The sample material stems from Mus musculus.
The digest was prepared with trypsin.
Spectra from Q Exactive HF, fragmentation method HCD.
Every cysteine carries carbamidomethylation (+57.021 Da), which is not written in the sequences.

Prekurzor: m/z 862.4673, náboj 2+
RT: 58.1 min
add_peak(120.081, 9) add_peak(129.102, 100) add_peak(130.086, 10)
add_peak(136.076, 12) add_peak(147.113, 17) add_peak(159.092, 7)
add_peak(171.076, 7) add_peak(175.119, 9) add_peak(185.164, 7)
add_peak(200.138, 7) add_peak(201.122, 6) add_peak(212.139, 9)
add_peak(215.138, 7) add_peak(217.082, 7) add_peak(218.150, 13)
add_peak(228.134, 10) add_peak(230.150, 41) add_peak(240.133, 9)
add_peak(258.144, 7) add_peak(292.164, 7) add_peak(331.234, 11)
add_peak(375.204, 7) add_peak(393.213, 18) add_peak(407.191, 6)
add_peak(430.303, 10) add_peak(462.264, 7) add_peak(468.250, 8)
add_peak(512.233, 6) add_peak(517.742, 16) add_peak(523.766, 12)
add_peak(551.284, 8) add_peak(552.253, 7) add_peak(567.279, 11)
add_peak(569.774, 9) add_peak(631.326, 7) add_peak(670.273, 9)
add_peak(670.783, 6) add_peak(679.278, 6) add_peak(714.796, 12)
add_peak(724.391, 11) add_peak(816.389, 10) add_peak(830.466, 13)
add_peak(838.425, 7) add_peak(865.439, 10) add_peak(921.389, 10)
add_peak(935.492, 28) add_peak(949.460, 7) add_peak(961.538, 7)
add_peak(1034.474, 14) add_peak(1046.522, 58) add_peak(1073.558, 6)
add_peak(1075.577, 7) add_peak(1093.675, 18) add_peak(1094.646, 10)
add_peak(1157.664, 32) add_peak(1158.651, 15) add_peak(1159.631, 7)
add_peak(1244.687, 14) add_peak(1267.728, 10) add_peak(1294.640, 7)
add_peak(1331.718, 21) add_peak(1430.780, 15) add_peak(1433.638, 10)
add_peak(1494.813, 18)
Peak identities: 147.113: y1 | 218.150: y2 | 331.234: y3 | 430.303: y4 | 961.538: y9 | 1157.664: y11 | 1244.687: y12 | 1331.718: y13 | 230.150: b2 | 393.213: b3 | 567.279: b5 | 569.774: b10(2+) | 1294.640: b12 | 129.102: y1-H2O | 130.086: y1-NH3 | 200.138: y2-H2O | 201.122: y2-NH3 | 1267.728: y13-CH4SO | 1430.780: y14-CH4SO | 212.139: b2-H2O | 375.204: b3-H2O | 830.466: prec-CH4SO(2+) | 136.076: imm(Y)
Possible sequences: {"TKYSSPVDM(ox)LGVVLAK": "very high, 99%"}
Error: -1.5 ppm
Matched intensity: 48%
From protein: Nebulin (Neb, A0A571BF58)
Measured neutral mass: 1722.920 Da